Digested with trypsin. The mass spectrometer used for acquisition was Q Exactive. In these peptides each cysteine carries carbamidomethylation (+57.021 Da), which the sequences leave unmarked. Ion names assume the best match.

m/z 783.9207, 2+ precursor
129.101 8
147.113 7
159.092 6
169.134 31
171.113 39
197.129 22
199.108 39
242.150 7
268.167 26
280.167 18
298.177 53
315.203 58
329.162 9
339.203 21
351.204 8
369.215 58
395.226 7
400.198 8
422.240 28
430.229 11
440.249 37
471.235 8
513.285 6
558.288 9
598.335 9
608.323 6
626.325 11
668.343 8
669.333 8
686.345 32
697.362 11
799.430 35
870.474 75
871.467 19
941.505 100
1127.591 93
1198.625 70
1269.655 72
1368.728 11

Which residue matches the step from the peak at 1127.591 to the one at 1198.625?
Spacing 71.034 -> alanine (A), residue mass 71.037.

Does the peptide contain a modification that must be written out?
Negative.

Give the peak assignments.
y9 (941.505), y10 (1127.591), y8 (870.474), y12 (1269.655), y11 (1198.625), b4 (369.215), y3 (315.203), b3 (298.177), b2 (199.108), a2 (171.113), b5 (440.249), y7 (799.430), y6 (686.345), PV-CO internal (169.134), b5-H2O (422.240), PVA internal (268.167), PV internal (197.129), PVAA internal (339.203), b3-H2O (280.167), b6 (626.325), y4 (430.229), b7 (697.362), y13 (1368.728), y5 (558.288), AAW internal (329.162), a6 (598.335), AAWA internal (400.198), y1-H2O (129.101), y6-H2O (668.343), b4-H2O (351.204), IQ internal (242.150), y1 (147.113), imm W (159.092), b6-H2O (608.323)

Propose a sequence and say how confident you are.
TPVAAWAAIQQDPAK (firm, 99%)

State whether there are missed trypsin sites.
None were missed.

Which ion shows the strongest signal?
m/z 941.505 represents y9, namely the last 9 residues (AAIQQDPAK), charge 1+.

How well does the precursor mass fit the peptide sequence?
+4.2 ppm, based on a calculated m/z of 783.9174.

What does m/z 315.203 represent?
Peak at m/z 315.203, assigned y3: the last 3 residues (PAK), charge 1+.